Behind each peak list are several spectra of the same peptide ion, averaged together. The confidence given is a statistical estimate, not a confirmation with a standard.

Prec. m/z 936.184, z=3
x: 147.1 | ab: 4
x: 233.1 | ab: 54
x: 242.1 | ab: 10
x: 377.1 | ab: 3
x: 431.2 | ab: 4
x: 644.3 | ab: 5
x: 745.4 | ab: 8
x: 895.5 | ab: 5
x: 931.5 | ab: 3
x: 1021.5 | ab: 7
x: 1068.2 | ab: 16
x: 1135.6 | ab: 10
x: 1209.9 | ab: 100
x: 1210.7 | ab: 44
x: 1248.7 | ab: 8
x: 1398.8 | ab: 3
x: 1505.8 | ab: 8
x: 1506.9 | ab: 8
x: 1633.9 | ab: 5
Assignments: 147.1 y1+, 1135.6 y11+, 1248.7 y12+, 1505.8 y14+, 1633.9 y15+, 1068.2 y20++, 1209.9 y23++, 233.1 a2+, 644.3 a6+, 745.4 y21+++ or y14-NH3++, 1506.9 y14+ 13C
Match: FLQPSVAGFLLQKELDYLVGAVSSPK
Est. probability: 90%
Calculated mass: 2805.5317 Da; Backbone bonds with an ion: 7 of 25

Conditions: This sample is of Zea mays origin. Precursors were fragmented using HCD. MS2 resolution: low (0.5 m/z tolerance).